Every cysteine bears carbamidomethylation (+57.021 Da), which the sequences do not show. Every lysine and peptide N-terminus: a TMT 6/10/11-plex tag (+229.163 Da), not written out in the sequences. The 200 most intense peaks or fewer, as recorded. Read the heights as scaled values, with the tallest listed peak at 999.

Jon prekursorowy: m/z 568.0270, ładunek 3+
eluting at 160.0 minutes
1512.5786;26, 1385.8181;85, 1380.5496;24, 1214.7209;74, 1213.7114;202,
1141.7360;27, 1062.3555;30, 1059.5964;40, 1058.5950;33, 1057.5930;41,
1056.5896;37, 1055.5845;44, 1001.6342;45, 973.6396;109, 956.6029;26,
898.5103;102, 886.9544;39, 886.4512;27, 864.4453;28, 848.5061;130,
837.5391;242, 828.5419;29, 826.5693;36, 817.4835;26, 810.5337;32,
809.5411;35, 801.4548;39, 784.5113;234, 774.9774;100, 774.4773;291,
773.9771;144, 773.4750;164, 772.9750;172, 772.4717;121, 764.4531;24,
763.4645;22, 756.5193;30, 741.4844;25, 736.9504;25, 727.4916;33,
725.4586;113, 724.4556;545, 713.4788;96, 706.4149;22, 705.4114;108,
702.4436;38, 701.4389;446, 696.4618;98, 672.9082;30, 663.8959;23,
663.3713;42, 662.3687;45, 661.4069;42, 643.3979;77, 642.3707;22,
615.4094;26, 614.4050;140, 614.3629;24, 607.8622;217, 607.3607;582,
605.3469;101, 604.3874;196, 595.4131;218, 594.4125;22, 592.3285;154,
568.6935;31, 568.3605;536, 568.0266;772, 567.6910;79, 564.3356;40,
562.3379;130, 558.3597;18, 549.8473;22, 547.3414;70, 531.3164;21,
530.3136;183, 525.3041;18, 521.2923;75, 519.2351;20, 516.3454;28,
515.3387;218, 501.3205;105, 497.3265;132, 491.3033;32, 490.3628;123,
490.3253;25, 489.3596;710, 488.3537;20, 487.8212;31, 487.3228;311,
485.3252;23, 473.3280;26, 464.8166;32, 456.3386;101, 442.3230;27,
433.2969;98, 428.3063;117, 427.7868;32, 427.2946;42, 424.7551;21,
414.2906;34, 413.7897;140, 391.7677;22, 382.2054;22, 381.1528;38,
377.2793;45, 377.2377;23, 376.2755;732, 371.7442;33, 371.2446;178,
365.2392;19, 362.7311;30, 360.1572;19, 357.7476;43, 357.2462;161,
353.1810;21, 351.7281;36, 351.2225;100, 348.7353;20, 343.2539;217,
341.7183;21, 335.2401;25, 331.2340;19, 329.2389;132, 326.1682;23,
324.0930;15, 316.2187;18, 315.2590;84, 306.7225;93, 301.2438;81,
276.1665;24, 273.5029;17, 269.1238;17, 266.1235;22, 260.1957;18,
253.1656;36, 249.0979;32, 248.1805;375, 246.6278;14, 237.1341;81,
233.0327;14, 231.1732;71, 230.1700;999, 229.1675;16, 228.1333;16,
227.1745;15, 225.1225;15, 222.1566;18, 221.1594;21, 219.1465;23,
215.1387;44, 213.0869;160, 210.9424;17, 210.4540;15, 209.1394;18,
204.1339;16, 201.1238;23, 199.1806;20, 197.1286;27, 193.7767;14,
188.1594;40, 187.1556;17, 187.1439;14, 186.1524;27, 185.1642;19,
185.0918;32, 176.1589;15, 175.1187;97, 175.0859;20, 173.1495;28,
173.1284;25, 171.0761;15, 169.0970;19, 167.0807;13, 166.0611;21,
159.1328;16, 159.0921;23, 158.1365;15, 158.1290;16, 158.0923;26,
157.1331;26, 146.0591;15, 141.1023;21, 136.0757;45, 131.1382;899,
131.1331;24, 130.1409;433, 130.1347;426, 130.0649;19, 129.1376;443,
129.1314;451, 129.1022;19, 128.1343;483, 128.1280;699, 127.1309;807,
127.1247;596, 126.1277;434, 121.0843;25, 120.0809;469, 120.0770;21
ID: IIREIFPDIK, 99%
Share of listed intensity explained: 66% | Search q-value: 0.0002 | Source protein: DNA-binding protein RFX5 (RFX5, P48382) | Residues: 138-147 | Stretches of unproven order: none
Identified fragments: [(120.0809, "imm(F)"), (121.0843, "imm(F) isotope"), (126.1277, "reporter ion"), (127.1247, "reporter ion"), (127.1309, "reporter ion"), (128.1280, "reporter ion"), (128.1343, "reporter ion"), (129.1314, "reporter ion"), (129.1376, "reporter ion"), (130.1347, "reporter ion"), (130.1409, "reporter ion"), (131.1331, "reporter ion"), (131.1382, "reporter ion"), (185.0918, "internal PD-CO"), (213.0869, "internal PD"), (230.1700, "cleaved tag"), (231.1732, "cleaved tag isotope"), (306.7225, "b3++"), (315.2590, "a1"), (326.1682, "internal PDI"), (343.2539, "b1"), (351.2225, "y4++"), (360.1572, "internal FPD"), (362.7311, "b4-NH3++"), (371.2446, "b4++"), (371.7442, "b4++ isotope"), (376.2755, "y1"), (377.2793, "y1 isotope"), (424.7551, "y5++"), (427.7868, "b5++"), (456.3386, "b2"), (489.3596, "y2"), (490.3628, "y2 isotope"), (501.3205, "b6++"), (549.8473, "b7++"), (568.0266, "precursor+++"), (568.3605, "precursor+++ isotope"), (568.6935, "precursor+++ 2nd isotope"), (595.4131, "b3-NH3"), (604.3874, "y3"), (607.3607, "b8++"), (607.8622, "b8++ isotope"), (663.8959, "b9++"), (701.4389, "y4"), (702.4436, "y4 isotope"), (724.4556, "b4-NH3"), (725.4586, "b4-NH3 isotope"), (741.4844, "b4"), (837.5391, "b5-NH3"), (848.5061, "y5"), (973.6396, "a6"), (1001.6342, "b6"), (1213.7114, "b8"), (1214.7209, "b8 isotope")]

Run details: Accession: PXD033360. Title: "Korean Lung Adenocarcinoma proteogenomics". Organism: Homo sapiens. Conditions of this sample: material: lung tissue; clinical group: never-smoker lung adenocarcinoma without EGFR or ALK alteration; extract: tryptic peptides, high-pH reversed-phase fraction, global proteome; fraction: 24. Protein digestion was performed with trypsin. Note that the data were acquired on Q Exactive with HCD fragmentation.